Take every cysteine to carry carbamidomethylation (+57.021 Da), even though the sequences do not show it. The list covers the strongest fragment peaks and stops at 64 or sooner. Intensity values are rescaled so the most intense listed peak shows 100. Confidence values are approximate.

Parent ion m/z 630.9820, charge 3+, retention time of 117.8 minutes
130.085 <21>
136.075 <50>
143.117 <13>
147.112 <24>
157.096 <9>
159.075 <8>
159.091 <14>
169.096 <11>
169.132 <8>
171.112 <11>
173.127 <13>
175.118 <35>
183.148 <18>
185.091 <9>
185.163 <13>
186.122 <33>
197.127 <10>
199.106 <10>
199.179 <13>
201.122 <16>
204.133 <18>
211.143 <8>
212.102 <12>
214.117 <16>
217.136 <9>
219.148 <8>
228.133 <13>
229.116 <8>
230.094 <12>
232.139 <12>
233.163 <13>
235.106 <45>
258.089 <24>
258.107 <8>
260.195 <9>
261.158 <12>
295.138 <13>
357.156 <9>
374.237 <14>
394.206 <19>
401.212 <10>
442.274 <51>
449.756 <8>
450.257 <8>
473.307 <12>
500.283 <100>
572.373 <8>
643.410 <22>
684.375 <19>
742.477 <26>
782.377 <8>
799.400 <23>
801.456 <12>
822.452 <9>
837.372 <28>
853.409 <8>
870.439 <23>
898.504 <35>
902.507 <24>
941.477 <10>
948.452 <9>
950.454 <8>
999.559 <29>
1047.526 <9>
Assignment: NPTVYFDIAADNQPLGR - secure, 99%
Chemical formula: C84H127N23O27
Monoisotopic mass: 1889.9272 Da
Share of listed intensity explained: 29%
Bonds covered: 9 of 16
Precursor neutral mass: 1889.924 Da
Labelled peaks: y_1 (175.118), y_2 (232.139), y_4 (442.274), y_6 (684.375), y_7 (799.400), y_8 (870.439), y_9 (941.477), b_2 (212.102), b_7 (837.372), b_8 (950.454), y_7-NH3 (782.377), y_8-NH3 (853.409), b_3-H2O (295.138), b_4-H2O (394.206), internal AAD (258.107), immonium Y (136.075)

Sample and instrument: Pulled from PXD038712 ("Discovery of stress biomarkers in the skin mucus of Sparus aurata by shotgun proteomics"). Organism of origin: Sparus aurata. The digesting enzyme was trypsin. Instrument: Q Exactive.